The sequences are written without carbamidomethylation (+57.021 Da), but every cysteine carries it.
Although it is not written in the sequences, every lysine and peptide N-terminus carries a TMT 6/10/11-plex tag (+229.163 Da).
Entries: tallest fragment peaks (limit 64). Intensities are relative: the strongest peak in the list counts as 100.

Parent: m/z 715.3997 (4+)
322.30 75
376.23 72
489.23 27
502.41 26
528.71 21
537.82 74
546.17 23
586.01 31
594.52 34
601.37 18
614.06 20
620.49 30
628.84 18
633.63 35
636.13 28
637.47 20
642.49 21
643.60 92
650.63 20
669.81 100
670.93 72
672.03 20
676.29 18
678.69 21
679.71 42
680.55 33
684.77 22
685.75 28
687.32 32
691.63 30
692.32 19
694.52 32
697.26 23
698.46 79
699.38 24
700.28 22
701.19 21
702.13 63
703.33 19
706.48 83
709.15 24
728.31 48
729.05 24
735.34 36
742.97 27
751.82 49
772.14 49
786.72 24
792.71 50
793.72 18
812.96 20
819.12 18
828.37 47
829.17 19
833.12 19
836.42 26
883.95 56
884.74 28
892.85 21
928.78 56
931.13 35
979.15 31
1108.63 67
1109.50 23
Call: ENLILQETSVVESLATDGSPGLK
Conf.: very strong, 99%
Also possible: n/a
Modified residues: only the fixed ones; Theoretical neutral mass: 2857.5690 Da; Error: +0.2 ppm; Explained intensity: 24%; Cleavages seen: 10 of 22; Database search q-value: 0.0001; Protein: Nonsense-mediated mRNA decay factor SMG7 (Smg7, Q5RJH6); Precursor neutral mass: 2857.570 Da; Stretches of unproven order: E1-V10, E12-S13, D17-S19
Ion assignments: 376.23 y1, 489.23 y2, 502.41 y8++, 546.17 y3, 594.52 y10++, 643.60 y4, 728.31 b11++, 751.82 y13++, 892.85 b14++, 928.78 b15++, 979.15 b16++, 1108.63 b19++

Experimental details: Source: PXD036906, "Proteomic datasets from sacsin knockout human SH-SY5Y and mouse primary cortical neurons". Sample source (organism): Mus musculus. The study asks how loss of sacsin, the protein mutated in the inherited cerebellar ataxia ARSACS, causes cellular deficits. Sacsin knockout and wild type human SH-SY5Y cells and mouse primary cortical neurons were profiled by proteome, phosphoproteome, kinome and surfaceome analyses. The single run here is a TMT-multiplexed primary neuron proteome search result that combines both genotypes. The protease used was trypsin. MS/MS fragmentation: CID. Fragments were measured at unit resolution, so match them within 0.5 m/z.